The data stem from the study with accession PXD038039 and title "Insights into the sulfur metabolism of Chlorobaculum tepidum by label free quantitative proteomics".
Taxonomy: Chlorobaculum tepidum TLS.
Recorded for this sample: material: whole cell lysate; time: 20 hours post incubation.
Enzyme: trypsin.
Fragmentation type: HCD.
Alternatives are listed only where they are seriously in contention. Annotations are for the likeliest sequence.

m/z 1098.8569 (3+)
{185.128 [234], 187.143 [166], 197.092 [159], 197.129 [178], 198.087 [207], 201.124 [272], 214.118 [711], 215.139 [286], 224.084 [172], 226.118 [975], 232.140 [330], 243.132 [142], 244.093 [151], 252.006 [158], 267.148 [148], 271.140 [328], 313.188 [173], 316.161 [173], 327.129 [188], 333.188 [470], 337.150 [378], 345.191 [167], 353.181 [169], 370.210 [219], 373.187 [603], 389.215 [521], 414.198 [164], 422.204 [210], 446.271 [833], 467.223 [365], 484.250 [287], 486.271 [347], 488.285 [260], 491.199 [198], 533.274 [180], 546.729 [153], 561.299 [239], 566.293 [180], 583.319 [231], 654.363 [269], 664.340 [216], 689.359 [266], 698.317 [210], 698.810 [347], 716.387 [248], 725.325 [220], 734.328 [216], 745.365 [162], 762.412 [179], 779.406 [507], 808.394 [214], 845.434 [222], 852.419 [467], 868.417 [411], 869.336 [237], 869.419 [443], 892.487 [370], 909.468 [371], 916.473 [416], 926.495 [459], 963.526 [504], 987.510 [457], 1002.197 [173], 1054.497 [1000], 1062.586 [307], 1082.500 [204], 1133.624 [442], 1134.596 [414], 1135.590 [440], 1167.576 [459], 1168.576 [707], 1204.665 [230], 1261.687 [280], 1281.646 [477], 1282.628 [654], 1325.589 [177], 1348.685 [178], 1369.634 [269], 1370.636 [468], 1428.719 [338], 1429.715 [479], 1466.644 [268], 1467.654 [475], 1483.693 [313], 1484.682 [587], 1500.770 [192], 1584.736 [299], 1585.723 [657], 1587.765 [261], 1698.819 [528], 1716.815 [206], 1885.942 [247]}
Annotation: y3 (389.215), b4 (414.198), y4 (488.285), b6 (664.340), b14^2+ (698.317), y6 (716.387), b15-NH3^2+ (725.325), b8 (808.394), y7 (845.434), y8 (916.473), y9 (987.510), y11 (1281.646), y12 (1428.719), y12 isotope (1429.715), b15 (1466.644), b15 isotope (1467.654), y15-NH3 (1698.819)
Candidate: GENIIHGSDSAENAAIESAFFFAAEEVVRVD [fairly confident, 90%]
Formula: C144H216N38O51 | Theoretical neutral mass: 3293.5477 Da | Explained intensity: 19% | Backbone bonds with an ion: 13 of 30 | Source protein: Nucleoside diphosphate kinase (ndk, Q8KAZ6) | Protein's organism: Chlorobaculum tepidum | Order not shown by the fragments: G1-I4, I5-H6, G7-S8, D9-A14, I16-A19, E26-V27, R29-D31